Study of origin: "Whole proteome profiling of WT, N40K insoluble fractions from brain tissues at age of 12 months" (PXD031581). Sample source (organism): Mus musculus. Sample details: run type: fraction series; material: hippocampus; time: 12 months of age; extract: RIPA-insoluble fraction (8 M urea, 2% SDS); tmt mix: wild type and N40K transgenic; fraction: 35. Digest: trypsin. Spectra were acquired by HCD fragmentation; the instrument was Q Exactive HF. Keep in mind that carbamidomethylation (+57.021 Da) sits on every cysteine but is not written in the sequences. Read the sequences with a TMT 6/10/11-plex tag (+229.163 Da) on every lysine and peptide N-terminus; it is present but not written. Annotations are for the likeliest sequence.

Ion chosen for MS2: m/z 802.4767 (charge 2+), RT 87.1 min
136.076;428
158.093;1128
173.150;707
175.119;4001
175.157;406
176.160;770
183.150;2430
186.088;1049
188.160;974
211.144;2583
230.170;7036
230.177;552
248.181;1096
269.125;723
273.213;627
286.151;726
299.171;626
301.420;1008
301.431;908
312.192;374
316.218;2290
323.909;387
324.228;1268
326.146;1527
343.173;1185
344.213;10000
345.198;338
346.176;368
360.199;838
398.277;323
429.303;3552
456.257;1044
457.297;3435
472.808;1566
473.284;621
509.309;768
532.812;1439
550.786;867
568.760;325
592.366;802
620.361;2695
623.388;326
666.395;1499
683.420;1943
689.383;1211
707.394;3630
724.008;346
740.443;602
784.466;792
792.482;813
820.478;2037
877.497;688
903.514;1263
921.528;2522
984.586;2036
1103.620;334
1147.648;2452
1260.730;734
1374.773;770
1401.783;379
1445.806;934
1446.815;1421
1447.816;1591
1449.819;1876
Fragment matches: 175.12 y1 | 360.20 y3 | 473.28 y4 | 683.42 y6 | 784.47 y7 | 984.59 y9 | 1147.65 y10 | 1260.73 y11 | 344.21 b1 | 457.30 b2 | 620.36 b3 | 707.39 b4 | 820.48 b5 | 921.53 b6 | 158.09 y1-NH3 | 286.15 y2-NH3 | 343.17 y3-NH3 | 456.26 y4-NH3 | 666.40 y6-NH3 | 689.38 b4-H2O | 903.51 b6-H2O | 316.22 a1 | 429.30 a2 | 592.37 a3 | 792.48 a5 | 183.15 PL-CO internal | 186.09 GQ internal | 211.14 PL internal | 299.17 LGQ internal | 312.19 LTP internal | 324.23 PLL internal | 509.31 PLLGQ internal | 136.08 imm(Y) | 230.17 intact tag
Interpretation: NIYSLTPLLGQR (confident, 99%)
Calculated monoisotopic mass: 1602.9296 Da | Error: +5.7 ppm | Intensity explained: 74% | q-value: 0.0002 | Source protein: Epoxide hydrolase 1 (Ephx1, Q9D379) | Species: Mus musculus | Order not fixed by the main ion series: P7-L8, G10-Q11